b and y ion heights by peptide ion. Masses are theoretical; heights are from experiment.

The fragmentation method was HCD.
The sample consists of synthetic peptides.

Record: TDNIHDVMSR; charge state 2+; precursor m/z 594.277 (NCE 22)
mz 175.119 abund 7 y1
mz 217.082 abund 8 b2
mz 262.151 abund 5 y2
mz 331.125 abund 31 b3
mz 372.677 abund 12 y6++
mz 393.191 abund 14 y3
mz 429.219 abund 5 y7++
mz 444.209 abund 14 b4
mz 486.240 abund 84 y8++
mz 492.260 abund 12 y4
mz 543.753 abund 10 y9++
mz 581.268 abund 20 b5
mz 607.287 abund 40 y5
mz 696.295 abund 11 b6
mz 744.346 abund 100 y6
mz 795.363 abund 9 b7
mz 857.430 abund 13 y7
mz 926.404 abund 6 b8
mz 971.473 abund 4 y8

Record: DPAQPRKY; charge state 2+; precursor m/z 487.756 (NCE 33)
mz 182.081 abund 4 y1
mz 213.087 abund 23 b2
mz 284.124 abund 25 b3
mz 310.176 abund 4 y2
mz 381.716 abund 6 y6++
mz 412.183 abund 7 b4
mz 430.243 abund 76 y7++
mz 563.330 abund 100 y4
mz 691.389 abund 40 y5
mz 762.426 abund 52 y6
mz 859.478 abund 3 y7

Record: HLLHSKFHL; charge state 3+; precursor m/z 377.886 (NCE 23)
mz 132.102 abund 30 y1
mz 251.150 abund 100 b2
mz 269.161 abund 18 y2
mz 272.666 abund 2 y4++
mz 294.666 abund 10 b5++
mz 316.182 abund 30 y5++
mz 358.714 abund 5 b6++
mz 364.234 abund 35 b3
mz 384.711 abund 22 y6++
mz 416.229 abund 15 y3
mz 432.248 abund 18 b7++
mz 441.253 abund 28 y7++
mz 497.795 abund 32 y8++
mz 500.777 abund 69 b8++
mz 544.324 abund 12 y4
mz 588.325 abund 1 b5
mz 631.356 abund 33 y5
mz 716.420 abund 1 b6
mz 768.415 abund 6 y6
mz 863.489 abund 3 b7

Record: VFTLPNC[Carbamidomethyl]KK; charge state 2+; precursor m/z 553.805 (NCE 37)
mz 147.113 abund 4 y1
mz 247.144 abund 32 b2
mz 275.208 abund 4 y2
mz 323.671 abund 9 y5++
mz 348.192 abund 16 b3
mz 380.213 abund 2 y6++
mz 435.238 abund 16 y3
mz 504.271 abund 2 y8++
mz 549.281 abund 9 y4
mz 646.334 abund 100 y5
mz 759.418 abund 14 y6
mz 860.466 abund 22 y7
mz 1007.534 abund 5 y8

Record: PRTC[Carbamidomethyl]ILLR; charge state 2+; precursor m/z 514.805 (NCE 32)
mz 175.119 abund 100 y1
mz 254.161 abund 16 b2
mz 288.203 abund 5 y2
mz 314.665 abund 3 b5++
mz 355.209 abund 4 b3
mz 371.207 abund 4 b6++
mz 401.287 abund 3 y3
mz 466.279 abund 6 y7++
mz 514.371 abund 25 y4
mz 628.324 abund 14 b5
mz 674.402 abund 6 y5
mz 741.408 abund 25 b6
mz 775.449 abund 34 y6
mz 854.492 abund 25 b7

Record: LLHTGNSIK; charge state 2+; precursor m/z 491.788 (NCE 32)
mz 147.113 abund 23 y1
mz 227.175 abund 6 b2
mz 260.197 abund 4 y2
mz 347.229 abund 3 y3
mz 362.193 abund 2 b7++
mz 364.234 abund 19 b3
mz 378.704 abund 100 y7++
mz 435.246 abund 20 y8++
mz 465.282 abund 3 b4
mz 518.293 abund 17 y5
mz 619.341 abund 50 y6
mz 636.346 abund 3 b6
mz 723.378 abund 11 b7
mz 756.400 abund 41 y7
mz 836.462 abund 1 b8
mz 869.484 abund 4 y8

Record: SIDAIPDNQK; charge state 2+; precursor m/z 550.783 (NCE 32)
mz 147.113 abund 1 y1
mz 201.123 abund 19 b2
mz 275.171 abund 2 y2
mz 301.151 abund 1 y5++
mz 316.150 abund 28 b3
mz 387.187 abund 24 b4
mz 389.214 abund 9 y3
mz 504.241 abund 3 y4
mz 601.294 abund 100 y5
mz 714.378 abund 11 y6
mz 785.415 abund 8 y7
mz 900.442 abund 32 y8

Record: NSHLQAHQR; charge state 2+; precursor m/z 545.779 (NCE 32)
mz 175.119 abund 26 y1
mz 202.082 abund 3 b2
mz 303.178 abund 13 y2
mz 320.170 abund 2 y5++
mz 339.141 abund 36 b3
mz 440.236 abund 17 y3
mz 445.241 abund 100 y7++
mz 452.225 abund 13 b4
mz 488.757 abund 19 y8++
mz 511.274 abund 34 y4
mz 580.284 abund 7 b5
mz 639.332 abund 82 y5
mz 651.321 abund 4 b6
mz 752.416 abund 84 y6
mz 788.380 abund 3 b7
mz 889.475 abund 17 y7

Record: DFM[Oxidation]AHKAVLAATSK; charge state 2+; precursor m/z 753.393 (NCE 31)
mz 147.113 abund 37 y1
mz 234.145 abund 77 y2
mz 263.103 abund 18 b2
mz 335.193 abund 67 y3
mz 406.230 abund 33 y4
mz 410.138 abund 38 b3
mz 477.267 abund 42 y5
mz 513.309 abund 39 y10++
mz 548.827 abund 21 y11++
mz 550.781 abund 7 b10++
mz 586.300 abund 7 b11++
mz 590.351 abund 59 y6
mz 618.234 abund 32 b5
mz 622.345 abund 26 y12++
mz 680.340 abund 6 b13++
mz 689.419 abund 23 y7
mz 695.879 abund 68 y13++
mz 746.329 abund 35 b6
mz 760.456 abund 100 y8
mz 817.366 abund 22 b7
mz 888.551 abund 76 y9
mz 916.435 abund 21 b8
mz 1025.610 abund 44 y10
mz 1029.519 abund 18 b9
mz 1096.647 abund 29 y11
mz 1100.556 abund 10 b10
mz 1171.593 abund 18 b11
mz 1272.641 abund 19 b12

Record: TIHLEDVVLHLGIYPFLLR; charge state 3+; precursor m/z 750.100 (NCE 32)
mz 175.119 abund 11 y1
mz 215.139 abund 5 b2
mz 288.203 abund 2 y2
mz 352.198 abund 42 b3
mz 401.287 abund 1 y3
mz 465.282 abund 8 b4
mz 579.319 abund 18 b10++
mz 614.864 abund 16 y10++
mz 635.861 abund 4 b11++
mz 645.408 abund 30 y5
mz 664.372 abund 9 b12++
mz 671.406 abund 4 y11++
mz 709.352 abund 10 b6
mz 720.914 abund 4 b13++
mz 770.474 abund 2 y13++
mz 808.472 abund 37 y6
mz 827.988 abund 3 y14++
mz 892.509 abund 11 y15++
mz 907.488 abund 21 b8
mz 921.556 abund 14 y7
mz 949.051 abund 12 y16++
mz 978.577 abund 100 y8
mz 1017.580 abund 10 y17++
mz 1020.572 abund 16 b9
mz 1091.661 abund 48 y9
mz 1228.720 abund 16 y10
mz 1341.804 abund 6 y11
mz 1440.873 abund 2 y12

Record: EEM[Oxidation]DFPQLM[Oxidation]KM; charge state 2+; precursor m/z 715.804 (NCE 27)
mz 259.092 abund 4 b2
mz 278.153 abund 19 y2
mz 406.128 abund 4 b3
mz 425.189 abund 16 y3
mz 521.155 abund 5 b4
mz 538.273 abund 16 y4
mz 586.761 abund 6 y9++
mz 666.331 abund 6 y5
mz 668.223 abund 7 b5
mz 763.384 abund 100 y6
mz 893.335 abund 2 b7
mz 910.453 abund 11 y7
mz 1006.419 abund 2 b8
mz 1025.479 abund 12 y8
mz 1153.454 abund 2 b9
mz 1172.515 abund 7 y9

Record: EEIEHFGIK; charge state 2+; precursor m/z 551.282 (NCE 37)
mz 147.113 abund 79 y1
mz 259.092 abund 62 b2
mz 260.197 abund 15 y2
mz 301.176 abund 14 y5++
mz 317.218 abund 49 y3
mz 365.698 abund 5 y6++
mz 372.177 abund 3 b3
mz 422.240 abund 13 y7++
mz 464.287 abund 100 y4
mz 486.761 abund 2 y8++
mz 601.346 abund 83 y5
mz 638.278 abund 10 b5
mz 730.388 abund 70 y6
mz 785.346 abund 3 b6
mz 842.368 abund 9 b7
mz 843.472 abund 48 y7
mz 955.452 abund 2 b8
mz 972.515 abund 7 y8